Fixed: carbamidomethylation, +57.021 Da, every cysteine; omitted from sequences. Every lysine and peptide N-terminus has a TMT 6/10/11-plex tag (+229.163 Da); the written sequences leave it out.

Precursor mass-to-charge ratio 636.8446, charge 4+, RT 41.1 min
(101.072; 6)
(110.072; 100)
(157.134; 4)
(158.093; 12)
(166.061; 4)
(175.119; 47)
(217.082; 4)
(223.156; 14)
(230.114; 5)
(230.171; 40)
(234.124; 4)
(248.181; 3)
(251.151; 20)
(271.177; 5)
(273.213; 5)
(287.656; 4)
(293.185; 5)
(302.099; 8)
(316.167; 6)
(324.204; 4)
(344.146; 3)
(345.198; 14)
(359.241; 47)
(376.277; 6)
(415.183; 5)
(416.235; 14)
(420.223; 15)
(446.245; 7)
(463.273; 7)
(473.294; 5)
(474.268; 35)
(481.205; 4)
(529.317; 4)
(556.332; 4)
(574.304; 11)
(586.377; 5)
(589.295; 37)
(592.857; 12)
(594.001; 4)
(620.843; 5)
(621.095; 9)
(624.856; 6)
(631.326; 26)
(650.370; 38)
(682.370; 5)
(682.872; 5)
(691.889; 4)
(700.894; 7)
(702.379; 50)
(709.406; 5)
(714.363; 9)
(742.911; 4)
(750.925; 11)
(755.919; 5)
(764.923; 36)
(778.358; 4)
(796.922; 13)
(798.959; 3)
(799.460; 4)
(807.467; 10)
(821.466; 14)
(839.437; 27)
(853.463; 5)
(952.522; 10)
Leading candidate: N[+0.9840]TQGM[+15.9949]LKDTQLHLDDALR
Conf.: firm
Modifications: deamidation on N1 and oxidation on M5 | Precursor error: +2.9 ppm | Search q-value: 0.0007 | From protein: Myosin-4 (Myh4, Q5SX39) | Position in protein: 1649-1666 | Protein's organism: Mus musculus | Observed mass: 2543.349 Da | Order taken from the database: L6-K7, T9-Q10, A16-L17
Fragment assignments: 110.072: immonium H | 702.379: y6 | 175.119: y1 | 359.241: y3 | 230.171: cleaved tag | 589.295: y5 | 474.268: y4 | 839.437: y7 | 631.326: b4 | 251.151: int LH | 420.223: y7^2+ | 345.198: b1 | 223.156: int LH-CO | 796.922: b10^2+ | 158.093: y1-NH3 | 574.304: b3 | 952.522: y8 | 714.363: b5-CH4SO | 621.095: p-CH4SO^4+ isotope | 302.099: int DDA | 446.245: b2 | 101.072: immonium Q | 624.856: b7^2+ | 853.463: b11^2+ | 473.294: int KD | 271.177: y2-NH3 | 682.872: b8^2+ isotope | 586.377: int LKD | 682.370: b8^2+ | 230.114: int TQ | 415.183: int LDDA | 620.843: p-CH4SO^4+ | 778.358: b5 | 481.205: int HLDD | 217.082: int DT | 344.146: int LDD

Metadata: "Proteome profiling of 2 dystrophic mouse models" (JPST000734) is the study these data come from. Organism(s): Mus musculus. The sample: strain: C57BL/6 background; material: tibialis anterior muscle; health: mixed: healthy and Duchenne muscular dystrophy models; multiplexed genotypes: wild type, mdx, mdx52 (3 mice each); fraction: IEF fraction 41. The protein sample was treated with trypsin for digestion. Instrument and fragmentation method: Q Exactive, HCD.